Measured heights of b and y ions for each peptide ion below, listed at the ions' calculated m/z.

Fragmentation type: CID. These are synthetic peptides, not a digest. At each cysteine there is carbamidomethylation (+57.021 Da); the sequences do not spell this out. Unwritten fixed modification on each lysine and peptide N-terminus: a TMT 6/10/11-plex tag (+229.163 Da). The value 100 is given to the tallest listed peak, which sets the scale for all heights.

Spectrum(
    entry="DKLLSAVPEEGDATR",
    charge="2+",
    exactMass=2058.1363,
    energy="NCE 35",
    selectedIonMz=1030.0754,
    msms=[(345.197, 3.00, "b1+"), (347.204, 13.00, "y3+"), (519.252, 10.00, "y5+"), (593.384, 3.00, "b7++"), (648.295, 12.00, "y6+"), (702.455, 8.00, "b2+"), (770.953, 2.00, "b10++"), (777.337, 1.00, "y7+"), (815.539, 13.00, "b3+"), (856.977, 4.00, "b12++"), (857.980, 100.00, "y14++"), (874.390, 37.01, "y8+"), (928.623, 13.00, "b4+"), (943.020, 4.00, "b14++"), (973.458, 9.00, "y9+"), (1015.655, 7.00, "b5+"), (1044.496, 6.00, "y10+"), (1086.692, 18.01, "b6+"), (1131.528, 14.00, "y11+"), (1185.761, 37.99, "b7+"), (1244.612, 8.00, "y12+"), (1357.696, 5.00, "y13+"), (1411.856, 7.00, "b9+"), (1540.899, 7.00, "b10+"), (1712.947, 11.00, "b12+"), (1714.954, 7.00, "y14+"), (1885.032, 3.00, "b14+")]
)

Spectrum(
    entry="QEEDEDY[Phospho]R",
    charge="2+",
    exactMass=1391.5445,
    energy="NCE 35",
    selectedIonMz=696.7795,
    msms=[(358.229, 5.00, "b1+"), (418.149, 85.01, "y2+"), (487.271, 6.00, "b2+"), (533.176, 5.00, "y3+"), (616.314, 10.00, "b3+"), (662.218, 7.00, "y4+"), (731.341, 25.00, "b4+"), (777.245, 4.00, "y5+"), (860.383, 6.00, "b5+"), (906.288, 2.00, "y6+"), (975.410, 100.00, "b6+"), (1035.330, 2.00, "y7+"), (1218.440, 4.00, "b7+")]
)

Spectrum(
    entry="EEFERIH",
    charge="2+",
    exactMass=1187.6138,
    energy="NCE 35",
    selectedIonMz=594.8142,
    msms=[(269.161, 5.55, "y2+"), (359.213, 16.66, "b1+"), (425.262, 16.66, "y3+"), (460.737, 100.00, "b5++"), (488.255, 33.33, "b2+"), (517.279, 33.33, "b6++"), (554.305, 5.55, "y4+"), (635.324, 11.11, "b3+"), (701.373, 27.78, "y5+"), (764.366, 33.33, "b4+"), (830.416, 16.66, "y6+"), (920.468, 11.11, "b5+"), (1033.552, 27.78, "b6+")]
)

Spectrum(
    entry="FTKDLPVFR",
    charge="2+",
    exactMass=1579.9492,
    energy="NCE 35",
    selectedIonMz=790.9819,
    msms=[(377.239, 1.00, "b1+"), (475.789, 7.00, "b4++"), (518.309, 8.00, "y4+"), (532.331, 3.00, "b5++"), (580.858, 2.00, "b6++"), (602.866, 2.00, "y8++"), (630.392, 8.00, "b7++"), (631.393, 100.00, "y5+"), (703.926, 6.00, "b8++"), (746.420, 5.00, "y6+"), (835.544, 2.00, "b3+"), (950.571, 100.00, "b4+"), (1063.655, 7.00, "b5+"), (1103.677, 1.00, "y7+"), (1204.725, 3.00, "y8+"), (1259.776, 2.00, "b7+"), (1406.845, 6.00, "b8+")]
)

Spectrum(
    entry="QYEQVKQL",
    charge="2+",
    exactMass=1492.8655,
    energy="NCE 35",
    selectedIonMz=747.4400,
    msms=[(358.229, 25.00, "b1+"), (358.747, 5.00, "y4++"), (487.298, 2.00, "y6++"), (521.292, 14.00, "b2+"), (617.418, 71.00, "y3+"), (650.335, 30.00, "b3+"), (681.893, 100.00, "b7++"), (716.487, 28.00, "y4+"), (778.393, 18.01, "b4+"), (844.545, 23.00, "y5+"), (877.462, 23.00, "b5+"), (973.588, 17.00, "y6+"), (1136.651, 37.01, "y7+"), (1234.720, 2.00, "b6+")]
)

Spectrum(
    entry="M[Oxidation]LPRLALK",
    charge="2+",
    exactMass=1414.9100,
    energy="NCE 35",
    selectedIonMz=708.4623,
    msms=[(372.225, 9.52, "b4++"), (376.276, 100.00, "y1+"), (377.206, 30.96, "b1+"), (415.295, 7.14, "y5++"), (428.767, 4.76, "b5++"), (463.821, 33.33, "y6++"), (489.360, 33.33, "y2+"), (490.290, 33.33, "b2+"), (520.828, 40.48, "b7++"), (560.397, 21.42, "y3+"), (587.342, 95.21, "b3+"), (673.481, 73.83, "y4+"), (743.444, 30.96, "b4+"), (829.582, 7.14, "y5+"), (856.528, 11.90, "b5+"), (926.635, 59.52, "y6+"), (927.565, 35.72, "b6+"), (1039.719, 45.24, "y7+"), (1040.649, 54.79, "b7+")]
)

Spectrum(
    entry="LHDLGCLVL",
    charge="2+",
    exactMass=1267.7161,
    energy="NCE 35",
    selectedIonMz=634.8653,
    msms=[(383.226, 3.00, "b5++"), (463.742, 32.01, "y8++"), (480.313, 2.00, "b2+"), (519.784, 100.00, "b7++"), (569.318, 100.00, "b8++"), (595.340, 4.00, "b3+"), (674.391, 1.00, "y6+"), (708.424, 4.00, "b4+"), (765.446, 2.00, "b5+"), (925.476, 4.00, "b6+"), (926.476, 2.00, "y8+"), (1038.560, 4.00, "b7+")]
)

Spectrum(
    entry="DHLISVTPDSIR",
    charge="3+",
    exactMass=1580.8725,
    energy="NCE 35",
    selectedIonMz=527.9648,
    msms=[(175.119, 1.00, "y1+"), (241.632, 4.00, "b2++"), (288.203, 5.00, "y2+"), (294.161, 14.00, "y5++"), (298.174, 37.01, "b3++"), (345.197, 15.00, "b1+"), (354.716, 68.02, "b4++"), (375.235, 11.00, "y3+"), (398.232, 46.00, "b5++"), (447.766, 17.00, "b6++"), (482.256, 40.99, "b2+"), (490.262, 15.00, "y4+"), (494.277, 9.00, "y9++"), (498.290, 89.01, "b7++"), (546.816, 1.00, "b8++"), (587.315, 100.00, "y5+"), (595.340, 54.00, "b3+"), (604.330, 20.00, "b9++"), (619.349, 2.00, "y11++"), (647.846, 3.00, "b10++"), (688.362, 71.00, "y6+"), (704.388, 2.00, "b11++"), (708.424, 13.00, "b4+"), (787.431, 18.01, "y7+"), (795.456, 3.00, "b5+"), (874.463, 70.02, "y8+"), (894.525, 4.00, "b6+"), (987.547, 6.00, "y9+"), (995.572, 3.00, "b7+")]
)